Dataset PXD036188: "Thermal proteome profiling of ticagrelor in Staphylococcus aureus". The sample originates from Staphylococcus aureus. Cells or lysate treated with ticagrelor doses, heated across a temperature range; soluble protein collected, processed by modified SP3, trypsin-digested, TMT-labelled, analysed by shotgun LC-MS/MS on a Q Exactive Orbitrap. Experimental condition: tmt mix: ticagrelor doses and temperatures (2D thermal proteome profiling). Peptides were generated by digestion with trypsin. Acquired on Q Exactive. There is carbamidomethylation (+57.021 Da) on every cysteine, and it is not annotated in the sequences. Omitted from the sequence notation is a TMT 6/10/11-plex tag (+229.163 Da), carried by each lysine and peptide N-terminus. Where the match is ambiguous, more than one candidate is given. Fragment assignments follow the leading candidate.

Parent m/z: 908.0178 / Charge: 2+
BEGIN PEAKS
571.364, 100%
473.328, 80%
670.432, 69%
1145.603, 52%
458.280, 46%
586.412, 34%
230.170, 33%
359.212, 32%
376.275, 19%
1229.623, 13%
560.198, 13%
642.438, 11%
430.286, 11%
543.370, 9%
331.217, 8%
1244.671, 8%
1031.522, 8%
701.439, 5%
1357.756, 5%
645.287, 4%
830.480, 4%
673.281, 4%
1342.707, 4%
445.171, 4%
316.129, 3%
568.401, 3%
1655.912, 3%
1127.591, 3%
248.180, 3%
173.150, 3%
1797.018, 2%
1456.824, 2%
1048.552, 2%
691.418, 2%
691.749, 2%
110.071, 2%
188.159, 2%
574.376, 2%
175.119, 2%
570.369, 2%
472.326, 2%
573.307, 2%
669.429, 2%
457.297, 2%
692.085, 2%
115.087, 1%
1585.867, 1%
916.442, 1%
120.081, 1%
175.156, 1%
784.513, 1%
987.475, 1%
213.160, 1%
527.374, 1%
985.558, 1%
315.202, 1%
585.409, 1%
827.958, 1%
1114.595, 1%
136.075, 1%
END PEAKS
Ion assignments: b3 (571.364), y2 (473.328), b4 (670.432), y7 (1145.603), b2 (458.280), y3 (586.412), tag ion (230.170), b1 (359.212), y1 (376.275), b8 (1229.623), int PW[Dioxidation]ED (560.198), a4 (642.438), a2 (430.286), a3 (543.370), a1 (331.217), y8 (1244.671), y6-NH3 (1031.522), y4 (701.439), y9 (1357.756), y5 (830.480), int PW[Dioxidation]EDL (673.281), b9 (1342.707), int PW[Dioxidation]E (445.171), int PW[Dioxidation] (316.129), y3-H2O (568.401), y7-H2O (1127.591), y10 (1456.824), y6 (1048.552), y7 2+ (573.307), int VL (213.160), b6 (985.558), b7 (1114.595)
Ranked matches:
  EVLVPW[Dioxidation]EDLPK	90%
PTMs: dioxidation on W6
Molecular formula: C79[13C]8H137N15[15N]2O24
Theoretical neutral mass: 1814.0231 Da
Precursor error: -1.2 ppm
Explained intensity: 92%
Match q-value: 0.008
Source protein: Conserved virulence factor B (cvfB, Q99U93)
Location: 101-111
Taxon: Staphylococcus aureus
Residues whose order the peaks leave open: none